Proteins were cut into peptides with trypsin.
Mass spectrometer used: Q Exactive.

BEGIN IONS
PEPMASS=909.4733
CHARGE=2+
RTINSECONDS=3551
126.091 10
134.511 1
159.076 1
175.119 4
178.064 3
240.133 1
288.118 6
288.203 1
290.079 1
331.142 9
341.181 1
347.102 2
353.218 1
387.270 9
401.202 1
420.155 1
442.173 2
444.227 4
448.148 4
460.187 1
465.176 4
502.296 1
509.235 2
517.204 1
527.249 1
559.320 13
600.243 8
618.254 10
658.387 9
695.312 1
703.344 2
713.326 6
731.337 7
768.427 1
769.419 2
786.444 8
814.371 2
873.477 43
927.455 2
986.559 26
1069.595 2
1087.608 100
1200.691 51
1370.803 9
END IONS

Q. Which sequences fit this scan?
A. TGEC[Carbamidomethyl]K[Acetyl]ITLSQVGDVLR
Certainty: high, 99%

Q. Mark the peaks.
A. immonium K(ac)-NH3 (126.09), b2 (159.08), y1 (175.12), b3 (288.12), y2 (288.20), int(EC[Carbamidomethyl]) (290.08), int(C[Carbamidomethyl]K[Acetyl]) (331.14), int(GEC[Carbamidomethyl]) (347.10), y3 (387.27), a4 (420.16), int(EC[Carbamidomethyl]K[Acetyl]-H2O) (442.17), int(C[Carbamidomethyl]K[Acetyl]I) (444.23), b4 (448.15), int(EC[Carbamidomethyl]K[Acetyl]) (460.19), y4 (502.30), int(GEC[Carbamidomethyl]K[Acetyl]) (517.20), y5 (559.32), b5-H2O (600.24), b5 (618.25), y6 (658.39), a6 (703.34), b6-H2O (713.33), b6 (731.34), y7-H2O (768.43), y7-NH3 (769.42), y7 (786.44), b7-H2O (814.37), y8 (873.48), b8-H2O (927.46), y9 (986.56), y10-H2O (1069.60), y10 (1087.61), y11 (1200.69), y12 (1370.80)

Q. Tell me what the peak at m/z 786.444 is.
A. m/z 786.444 is y7: the last 7 residues (QVGDVLR), charge 1+.

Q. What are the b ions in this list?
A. b2, b3, b4, b5 and b6.